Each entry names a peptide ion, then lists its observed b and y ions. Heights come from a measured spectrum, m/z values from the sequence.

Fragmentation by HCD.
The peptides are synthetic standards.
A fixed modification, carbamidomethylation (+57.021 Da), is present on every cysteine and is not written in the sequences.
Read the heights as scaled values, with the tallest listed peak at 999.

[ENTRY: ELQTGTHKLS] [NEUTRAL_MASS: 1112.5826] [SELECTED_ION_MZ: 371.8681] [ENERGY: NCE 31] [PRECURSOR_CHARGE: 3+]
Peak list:
106.050[709] (y1)
110.071[638] (immonium H)
219.134[404] (y2)
242.648[436] (y4++)
243.134[143] (b2)
293.171[409] (y5++)
321.682[999] (y6++)
347.229[678] (y3)
372.206[857] (y7++)
436.235[43] (y8++)
484.288[637] (y4)
585.336[151] (y5)
642.357[286] (y6)
743.405[124] (y7)
END

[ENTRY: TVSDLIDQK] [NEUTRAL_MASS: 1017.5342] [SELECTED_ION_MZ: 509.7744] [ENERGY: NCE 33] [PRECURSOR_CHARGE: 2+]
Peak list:
147.113[83] (y1)
201.123[352] (b2)
275.171[281] (y2)
288.155[41] (b3)
390.198[343] (y3)
403.182[28] (b4)
503.282[162] (y4)
616.366[196] (y5)
731.393[95] (y6)
818.425[999] (y7)
917.494[32] (y8)
END

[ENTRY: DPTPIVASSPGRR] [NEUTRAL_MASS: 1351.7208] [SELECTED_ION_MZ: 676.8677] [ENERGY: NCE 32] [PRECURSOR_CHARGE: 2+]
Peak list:
175.119[47] (y1)
213.087[10] (b2)
314.135[10] (b3)
485.294[11] (y4)
520.304[154] (y10++)
570.828[37] (y11++)
619.354[999] (y12++)
623.340[9] (b6)
659.358[15] (y6)
730.395[19] (y7)
829.464[15] (y8)
1039.601[41] (y10)
1178.616[11] (b12)
END

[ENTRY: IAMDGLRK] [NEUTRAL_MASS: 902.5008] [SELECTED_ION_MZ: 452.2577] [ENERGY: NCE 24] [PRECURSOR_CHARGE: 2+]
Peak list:
147.113[99] (y1)
185.128[338] (b2)
360.197[532] (y6++)
395.716[717] (y7++)
473.319[205] (y4)
588.346[400] (y5)
719.387[849] (y6)
790.424[999] (y7)
END

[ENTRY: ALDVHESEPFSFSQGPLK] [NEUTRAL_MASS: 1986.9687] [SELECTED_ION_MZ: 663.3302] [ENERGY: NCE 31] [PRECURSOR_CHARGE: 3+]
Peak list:
147.113[207] (y1)
185.128[199] (b2)
260.197[70] (y2)
300.155[132] (b3)
357.250[123] (y3)
388.719[40] (y7++)
414.271[300] (y4)
441.204[47] (b8++)
489.730[266] (b9++)
536.283[150] (b5)
542.330[112] (y5)
554.295[276] (y10++)
563.264[45] (b10++)
629.362[703] (y6)
665.325[164] (b6)
752.357[113] (b7)
776.430[532] (y7)
863.462[999] (y8)
881.400[724] (b8)
902.431[52] (y16++)
978.453[70] (b9)
1010.531[184] (y9)
1107.583[107] (y10)
1125.521[74] (b10)
END

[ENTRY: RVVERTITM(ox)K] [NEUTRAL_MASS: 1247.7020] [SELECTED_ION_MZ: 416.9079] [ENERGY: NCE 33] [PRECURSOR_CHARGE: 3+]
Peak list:
147.113[322] (y1)
256.177[102] (b2)
294.148[59] (y2)
320.698[218] (b5++)
355.245[157] (b3)
371.222[352] (b6++)
383.218[24] (y6++)
395.196[72] (y3)
427.764[426] (b7++)
478.288[999] (b8++)
484.288[257] (b4)
508.280[30] (y4)
551.805[156] (b9++)
609.328[27] (y5)
955.568[23] (b8)
END

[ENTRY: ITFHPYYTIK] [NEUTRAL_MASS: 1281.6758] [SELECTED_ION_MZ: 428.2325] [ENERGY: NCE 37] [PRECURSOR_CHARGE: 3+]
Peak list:
147.113[766] (y1)
215.139[151] (b2)
260.197[346] (y2)
361.245[443] (y3)
392.716[84] (y6++)
461.245[125] (y7++)
499.266[30] (b4)
524.308[418] (y4)
687.371[272] (y5)
784.424[999] (y6)
921.483[52] (y7)
END

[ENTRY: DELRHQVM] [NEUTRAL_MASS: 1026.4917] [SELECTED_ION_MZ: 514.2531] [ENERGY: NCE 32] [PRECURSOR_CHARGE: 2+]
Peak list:
150.058[137] (y1)
245.077[96] (b2)
249.127[94] (y2)
326.164[43] (b5++)
377.185[9] (y3)
390.193[999] (b6++)
392.218[46] (y6++)
439.728[219] (b7++)
456.740[32] (y7++)
514.262[681] (b4)
651.321[484] (b5)
670.345[82] (y5)
779.379[283] (b6)
783.429[97] (y6)
878.448[38] (b7)
END

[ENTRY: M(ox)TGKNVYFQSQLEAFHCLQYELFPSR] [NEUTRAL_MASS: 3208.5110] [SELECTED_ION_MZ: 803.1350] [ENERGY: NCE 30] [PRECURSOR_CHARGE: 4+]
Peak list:
175.119[123] (y1)
180.106[46] (y3++)
249.090[141] (b2)
253.640[46] (y4++)
262.151[36] (y2)
324.163[71] (b6++)
359.204[999] (y3)
374.703[23] (y6++)
405.694[101] (b7++)
434.207[32] (b4)
456.235[107] (y7++)
479.229[155] (b8++)
506.272[716] (y4)
520.264[45] (y8++)
543.258[202] (b9++)
548.250[69] (b5)
586.774[190] (b10++)
619.356[715] (y5)
633.302[36] (b16+++)
647.318[489] (b6)
650.803[112] (b11++)
707.345[72] (b12++)
725.351[315] (y11++)
748.399[456] (y6)
798.885[123] (y12++)
810.381[554] (b7)
821.380[33] (b20+++)
834.404[214] (y13++)
898.925[448] (y14++)
911.462[684] (y7)
955.467[581] (y15++)
957.450[309] (b8)
1012.474[59] (b25+++)
1019.496[180] (y16++)
1021.499[102] (y25+++)
1029.464[48] (b17++)
1039.521[232] (y8)
1063.012[633] (y17++)
1085.508[73] (b9)
1086.006[68] (b18++)
1127.042[85] (y18++)
1150.035[115] (b19++)
1152.605[165] (y9)
1172.541[54] (b10)
1200.576[88] (y19++)
1312.635[217] (y10)
1449.694[103] (y11)
1596.763[37] (y12)
END